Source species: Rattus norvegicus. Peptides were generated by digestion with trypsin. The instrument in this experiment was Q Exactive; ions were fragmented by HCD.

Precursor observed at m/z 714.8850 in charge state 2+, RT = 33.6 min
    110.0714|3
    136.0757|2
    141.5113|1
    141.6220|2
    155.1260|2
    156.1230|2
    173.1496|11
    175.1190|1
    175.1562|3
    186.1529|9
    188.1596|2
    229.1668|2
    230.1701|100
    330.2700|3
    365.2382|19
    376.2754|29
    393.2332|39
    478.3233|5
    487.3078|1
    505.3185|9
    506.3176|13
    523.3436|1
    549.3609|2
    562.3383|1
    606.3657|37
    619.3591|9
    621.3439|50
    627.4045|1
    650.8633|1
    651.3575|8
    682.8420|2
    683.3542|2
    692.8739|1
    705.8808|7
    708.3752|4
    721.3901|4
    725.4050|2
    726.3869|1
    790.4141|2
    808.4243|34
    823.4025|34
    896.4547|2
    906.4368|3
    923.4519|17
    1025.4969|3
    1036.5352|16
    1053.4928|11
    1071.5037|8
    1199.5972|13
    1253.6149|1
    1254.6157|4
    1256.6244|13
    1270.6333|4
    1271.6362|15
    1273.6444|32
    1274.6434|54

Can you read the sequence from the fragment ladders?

The 2+ precursor ion, m/z 714.8850, has neutral mass 1427.755 Da.

y ladder (C-terminus first), start = water + proton (19.018):
y1 376.2754: +357.2576 = K(+229.16)
y2 505.3185: +129.0431 = E
y3 606.3657: +101.0472 = T
y4 721.3901: +115.0244 = D
y5 808.4243: +87.0342 = S
y6 923.4519: +115.0276 = D
y7 1036.5352: +113.0833 = L/I
Difference between MH+ and the last y ion: 392.23 = Y with the terminal +229.16

For the b series, read from the N-terminus and start from a proton (1.007):
b1 393.2332: +392.2259 = Y with the terminal +229.16
b2 506.3176: +113.0844 = L/I
b3 621.3439: +115.0263 = D
b4 708.3752: +87.0313 = S
b5 823.4025: +115.0273 = D
b7 1053.4928: +230.0903 = a gap that may be E + T, or M + V (this step gives no order)
(MH+ - H2O) less the final b ion: 357.26 = K(+229.16)

Peptide: (+229.16)-YLDSDTEK(+229.16) | calculated mass: 1427.755 Da. Note that the steps do not separate L from I.

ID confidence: high
Identified fragments:
376.2754	y(1)
505.3185	y(2)
606.3657	y(3)
721.3901	y(4)
808.4243	y(5)
923.4519	y(6)
1036.5352	y(7)
393.2332	b(1)
506.3176	b(2)
621.3439	b(3)
708.3752	b(4)
823.4025	b(5)
1053.4928	b(7)
487.3078	y(2)-H2O
790.4141	y(5)-H2O
906.4368	b(6)-H2O
365.2382	a(1)
478.3233	a(2)
1025.4969	a(7)
705.8808	precursor-H2O 2+
136.0757	imm Y
230.1701	cleaved tag